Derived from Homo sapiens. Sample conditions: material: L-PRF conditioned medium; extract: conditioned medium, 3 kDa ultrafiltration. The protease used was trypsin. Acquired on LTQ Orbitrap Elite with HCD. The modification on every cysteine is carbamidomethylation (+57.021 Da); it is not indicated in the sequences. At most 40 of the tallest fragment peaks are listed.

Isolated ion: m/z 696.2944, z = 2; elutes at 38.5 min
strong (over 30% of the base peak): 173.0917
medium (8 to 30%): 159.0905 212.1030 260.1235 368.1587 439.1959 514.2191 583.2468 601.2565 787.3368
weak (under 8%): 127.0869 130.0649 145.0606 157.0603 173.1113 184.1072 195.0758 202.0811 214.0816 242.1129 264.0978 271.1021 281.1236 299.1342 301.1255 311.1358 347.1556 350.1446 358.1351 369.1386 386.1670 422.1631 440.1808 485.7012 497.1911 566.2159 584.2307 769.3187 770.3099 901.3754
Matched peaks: {"GS internal": 145.06, "immonium W": 159.09, "y_2": 173.09, "a_2": 184.11, "b_2-NH3": 195.08, "NS internal": 202.08, "b_2": 212.10, "y_3-H2O": 242.11, "y_3": 260.12, "b_3-H2O": 281.12, "b_3": 299.13, "y_4": 347.16, "b_4-H2O": 368.16, "b_4-NH3": 369.14, "b_4": 386.17, "b_5-H2O": 439.20, "b_5-NH3": 440.18, "b_6": 514.22, "b_7-H2O": 583.25, "b_7-NH3": 584.23, "b_7": 601.26, "b_8-H2O": 769.32, "b_8-NH3": 770.31, "b_8": 787.34, "b_9": 901.38}
Shortlist:
  NPSSAGSWNSGSSGP	0.99
Chemical formula: C56H82N18O24; Mass error: -0.5 ppm; Explained intensity: 79%; Bond coverage: 10 of 14; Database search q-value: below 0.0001; Precursor neutral mass: 1390.574 Da